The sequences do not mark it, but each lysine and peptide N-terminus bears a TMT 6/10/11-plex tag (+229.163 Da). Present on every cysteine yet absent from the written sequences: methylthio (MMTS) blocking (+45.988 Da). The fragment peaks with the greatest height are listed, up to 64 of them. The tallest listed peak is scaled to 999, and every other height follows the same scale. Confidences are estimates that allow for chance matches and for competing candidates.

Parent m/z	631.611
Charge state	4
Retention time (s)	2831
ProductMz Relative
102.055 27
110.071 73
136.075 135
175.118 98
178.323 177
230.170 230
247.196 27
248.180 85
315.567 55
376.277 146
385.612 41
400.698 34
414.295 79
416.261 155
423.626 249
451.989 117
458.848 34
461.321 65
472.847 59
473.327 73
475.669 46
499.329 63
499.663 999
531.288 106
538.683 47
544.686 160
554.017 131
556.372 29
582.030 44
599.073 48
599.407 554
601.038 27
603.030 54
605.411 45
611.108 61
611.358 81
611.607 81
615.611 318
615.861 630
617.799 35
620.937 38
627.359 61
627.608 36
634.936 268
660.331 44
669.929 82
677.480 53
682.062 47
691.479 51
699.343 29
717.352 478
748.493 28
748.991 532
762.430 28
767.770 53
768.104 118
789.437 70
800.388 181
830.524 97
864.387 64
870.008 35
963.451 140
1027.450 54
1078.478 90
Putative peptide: KKPLNIDYM(ox)GEDQLR
Chance of being right: 0.99
Mods: oxidation on M9
Monoisotopic mass: 2522.4135 Da
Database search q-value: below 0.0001
Taxon: Mus musculus
Residues the ladder does not order: K1-K2, P3-L4, Q13-L14
Assignments: 175.118 [y1] | 416.261 [y3] | 531.288 [y4] | 660.331 [y5] | 717.352 [y6] | 864.387 [y7] | 1027.450 [y8] | 472.847 [b2 2+] | 315.567 [b2 3+] | 385.612 [b4 3+] | 634.936 [b5 2+] | 423.626 [b5 3+] | 691.479 [b6 2+] | 461.321 [b6 3+] | 748.991 [b7 2+] | 499.663 [b7 3+] | 830.524 [b8 2+] | 554.017 [b8 3+] | 603.030 [b9 3+] | 699.343 [y6-H2O] | 800.388 [y7-CH4SO] | 963.451 [y8-CH4SO] | 1078.478 [y9-CH4SO] | 615.611 [precursor-CH4SO 4+] | 627.359 [precursor-NH3 4+] | 102.055 [imm. E] | 136.075 [imm. Y] | 230.170 [tag ion] | 615.861 [precursor-CH4SO 4+ isotope] | 627.608 [precursor-NH3 4+ isotope]

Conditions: The analysed material came from Mus musculus. Tissue proteins extracted, trypsin digested, TMT 10-plex labeled and pooled; acetyl-lysine immunoaffinity enrichment, then TiO2 phosphopeptide enrichment of flow-through; 2D nanoLC-MS/MS on Dionex UltiMate 3000 with Orbitrap Fusion Lumos, MS2 quantification. Recorded for this sample: strain: C57BL/6J; material: quadriceps muscle; extract: TiO2 phosphopeptide enrichment (acetyl-lysine flow-through); sex: female; mixed groups: young, aged, aged + Corylin, pooled reference. Proteins were subjected to digestion with trypsin. Instrument = Orbitrap Fusion Lumos.